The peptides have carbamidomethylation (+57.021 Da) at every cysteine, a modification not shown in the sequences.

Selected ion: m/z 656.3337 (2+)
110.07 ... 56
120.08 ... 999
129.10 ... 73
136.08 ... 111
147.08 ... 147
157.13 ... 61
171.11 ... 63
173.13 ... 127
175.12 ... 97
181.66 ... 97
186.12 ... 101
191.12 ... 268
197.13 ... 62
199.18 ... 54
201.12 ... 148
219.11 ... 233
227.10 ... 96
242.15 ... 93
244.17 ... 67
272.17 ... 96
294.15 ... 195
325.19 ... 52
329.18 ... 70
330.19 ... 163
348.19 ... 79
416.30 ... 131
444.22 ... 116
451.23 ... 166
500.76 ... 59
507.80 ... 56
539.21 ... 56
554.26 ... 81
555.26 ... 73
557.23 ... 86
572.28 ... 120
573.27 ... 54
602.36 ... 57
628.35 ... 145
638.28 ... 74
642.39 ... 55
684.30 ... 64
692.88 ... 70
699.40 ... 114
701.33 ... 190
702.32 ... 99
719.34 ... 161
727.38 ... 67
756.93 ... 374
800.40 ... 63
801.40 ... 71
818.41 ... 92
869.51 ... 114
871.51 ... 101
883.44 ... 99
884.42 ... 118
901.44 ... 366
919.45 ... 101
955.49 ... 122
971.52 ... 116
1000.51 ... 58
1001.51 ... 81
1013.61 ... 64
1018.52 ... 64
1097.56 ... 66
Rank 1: ESLQNFVTVFAG
Certainty: 0.90
Mods: none
Molecular formula: C60H90N14O19
Precursor mass error: +1.7 ppm
Backbone bonds with an ion: 5 of 11
Fragment ions:
120.08	imm. F
901.44	b(8)-H2O+
294.15	y(3)+
701.33	b(6)-H2O+
719.34	b(6)+
147.08	y(2)+
919.45	b(8)+
702.32	b(6)-NH3+
818.41	b(7)+
1001.51	b(9)-NH3+
554.26	b(5)-H2O+
348.19	internal-FVT
329.18	internal-SLQ
1018.52	b(9)+
800.40	b(7)-H2O+
1000.51	b(9)-H2O+

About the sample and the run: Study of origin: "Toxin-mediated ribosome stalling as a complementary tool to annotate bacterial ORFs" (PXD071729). Organism(s): Mycobacterium tuberculosis H37Rv. Proteolytic enzyme: trypsin. Analysis was carried out on Orbitrap Eclipse.